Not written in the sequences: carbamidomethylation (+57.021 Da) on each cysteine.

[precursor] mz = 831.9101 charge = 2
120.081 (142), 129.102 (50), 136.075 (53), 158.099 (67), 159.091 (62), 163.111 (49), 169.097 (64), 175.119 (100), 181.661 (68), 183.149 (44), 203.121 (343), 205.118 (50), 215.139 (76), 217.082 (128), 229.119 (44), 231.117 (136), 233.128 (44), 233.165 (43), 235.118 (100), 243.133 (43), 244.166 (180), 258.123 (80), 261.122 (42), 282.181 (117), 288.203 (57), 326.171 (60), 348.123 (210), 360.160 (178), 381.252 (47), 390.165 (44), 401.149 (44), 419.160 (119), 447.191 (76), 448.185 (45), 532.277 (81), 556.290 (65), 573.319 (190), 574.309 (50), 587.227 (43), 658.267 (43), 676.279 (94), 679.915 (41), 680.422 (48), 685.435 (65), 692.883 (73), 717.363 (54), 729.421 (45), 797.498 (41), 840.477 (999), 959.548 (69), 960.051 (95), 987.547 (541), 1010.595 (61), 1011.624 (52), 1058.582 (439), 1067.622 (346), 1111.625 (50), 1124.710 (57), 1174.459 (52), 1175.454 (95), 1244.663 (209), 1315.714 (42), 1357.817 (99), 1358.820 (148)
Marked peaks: 175.119 (y1), 573.319 (y5), 840.477 (y8), 987.547 (y9), 1058.582 (y10), 1244.663 (y11), 217.082 (b2), 348.123 (b3), 419.160 (b4), 676.279 (b6), 556.290 (y5-NH3), 401.149 (b4-H2O), 587.227 (b5-H2O), 658.267 (b6-H2O), 169.097 (internal-PA), 203.121 (internal-MV-CO), 231.117 (internal-MV), 258.123 (internal-AW), 120.081 (imm F), 159.091 (imm W)
First choice: SEMAWAFPAVPMVAR, probability 99%
Chemical formula: C76H115N19O19S2
Error: -0.1 ppm
Intensity explained: 56%
Source protein: GCN5-related N-acetyltransferase (Rv0730, I6XW38)
Residues: 214-228
Measured neutral mass: 1661.806 Da

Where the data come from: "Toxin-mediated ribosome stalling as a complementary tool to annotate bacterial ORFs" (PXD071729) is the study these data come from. Species sampled: Mycobacterium tuberculosis H37Rv. Enzymatic digestion was performed using trypsin. Run on Orbitrap Eclipse.